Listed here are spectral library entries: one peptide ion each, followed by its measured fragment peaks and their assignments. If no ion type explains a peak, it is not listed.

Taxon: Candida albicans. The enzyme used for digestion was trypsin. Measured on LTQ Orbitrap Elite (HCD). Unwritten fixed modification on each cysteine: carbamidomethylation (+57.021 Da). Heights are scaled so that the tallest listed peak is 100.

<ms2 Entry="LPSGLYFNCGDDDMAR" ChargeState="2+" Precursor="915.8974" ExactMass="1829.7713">
<mass_to_charge>120.082 136.077 157.098 167.082 175.120 183.150 185.093 211.145 224.104 242.115 258.147 298.180 327.205 334.178 355.200 377.198 440.291 468.286 492.226 518.265 607.253 779.296 859.353 939.336 1053.378 1200.447 1363.513 1476.590 1533.613 1620.650</mass_to_charge>
<y>27 100 14 11 37 38 29 24 24 47 15 15 63 88 70 55 43 23 35 25 32 29 31 33 66 89 84 11 23 42</y>
<ion>"F immonium" "Y immonium" "PS-CO internal" "PS-H2O internal" "y1" "a2" "PS internal" "b2" "PSG-H2O internal" "PSG internal" "SGL internal" "b3" "a4" "GLY internal" "b4" "y3" "a5" "b5" "y4" "PSGLY internal" "y5" "y7" "y15++" "y8" "y9" "y10" "y11" "y12" "y13" "y14"</ion>
</ms2>
Match probability: 0.99

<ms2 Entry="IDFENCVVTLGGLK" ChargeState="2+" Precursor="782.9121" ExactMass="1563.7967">
<mass_to_charge>102.056 120.082 129.103 130.087 147.114 201.125 228.136 229.119 260.198 374.242 588.375 687.445 786.514</mass_to_charge>
<y>10 100 40 24 43 13 14 19 11 12 12 12 8</y>
<ion>"E immonium" "F immonium" "y1-H2O" "y1-NH3" "y1" "a2" "LGG internal" "b2" "y2" "y4" "y6" "y7" "y8"</ion>
</ms2>
Match probability: 0.99

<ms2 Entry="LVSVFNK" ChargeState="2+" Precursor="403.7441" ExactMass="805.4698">
<mass_to_charge>120.082 129.103 130.087 147.114 185.166 213.161 244.131 261.157 391.200 408.227 594.328</mass_to_charge>
<y>100 73 23 45 88 14 18 30 7 26 35</y>
<ion>"F immonium" "y1-H2O" "y1-NH3" "y1" "a2" "b2" "y2-NH3" "y2" "y3-NH3" "y3" "y5"</ion>
</ms2>
Match probability: 0.98

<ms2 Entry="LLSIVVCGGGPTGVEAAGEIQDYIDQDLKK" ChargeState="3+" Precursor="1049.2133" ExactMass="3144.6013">
<mass_to_charge>129.103 136.076 147.113 173.130 199.182 201.125 212.104 213.160 227.177 229.120 244.093 275.209 296.199 300.193 314.210 359.121 388.295 399.301 409.284 413.279 427.294 526.363 631.379 746.409 859.486 1022.559 1137.580 1181.102 1181.594 1261.111 1265.637 1310.641 1378.728 1564.797 1635.846 1706.865 1835.914</mass_to_charge>
<y>46 28 19 51 59 60 32 21 70 17 15 20 100 46 74 14 26 16 42 47 20 19 32 39 16 31 23 25 40 33 22 23 20 40 23 24 26</y>
<ion>"y1-H2O" "Y immonium" "y1" "LS-CO internal" "a2" "LS internal" "GGP internal" "IV internal" "b2" "VE internal" "QD internal" "y2" "b3-H2O" "SIV internal" "b3" "DQD internal" "y3" "a4" "b4-H2O" "LSIV internal" "b4" "b5" "y5" "y6" "y7" "y8" "y9" "y23++" "y23++ isotope" "y24++" "y10" "y25++" "y11" "y13" "y14" "y15" "y16"</ion>
</ms2>
Match probability: 0.99

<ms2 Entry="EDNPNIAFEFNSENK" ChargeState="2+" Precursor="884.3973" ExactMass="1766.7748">
<mass_to_charge>102.056 120.081 129.103 130.087 147.114 217.084 227.067 244.131 245.078 261.158 325.190 341.111 359.122 372.192 396.225 477.233 552.208 553.192 591.275 665.292 666.283 738.349 867.402 1014.451 1085.496 1198.584 1409.658</mass_to_charge>
<y>20 94 82 24 54 16 26 14 35 44 34 36 21 20 15 22 16 19 25 23 15 33 41 66 100 22 34</y>
<ion>"a1" "F immonium" "y1-H2O" "y1-NH3" "y1" "a2" "b2-H2O" "y2-NH3" "b2" "y2" "PNI internal" "b3-H2O" "b3" "y3-H2O" "PNIA internal" "y4" "b5-H2O" "b5-NH3" "y5" "b6-H2O" "b6-NH3" "y6" "y7" "y8" "y9" "y10" "y12"</ion>
</ms2>
Match probability: 0.99

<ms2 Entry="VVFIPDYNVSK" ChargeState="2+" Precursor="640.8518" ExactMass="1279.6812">
<mass_to_charge>120.082 129.103 130.087 136.076 147.114 171.150 185.093 199.145 213.088 234.146 247.146 278.114 346.214 376.151 411.706 447.259 490.195 589.265 610.324 822.404 935.481 1082.567</mass_to_charge>
<y>94 23 12 45 22 82 9 100 16 9 8 10 42 13 18 9 29 21 20 84 10 11</y>
<ion>"F immonium" "y1-H2O" "y1-NH3" "Y immonium" "y1" "a2" "PD-CO internal" "b2" "PD internal" "y2" "VF internal" "YN internal" "b3" "PDY internal" "y7++" "y4" "PDYN internal" "PDYNV internal" "y5" "y7" "y8" "y9"</ion>
</ms2>
Match probability: 0.99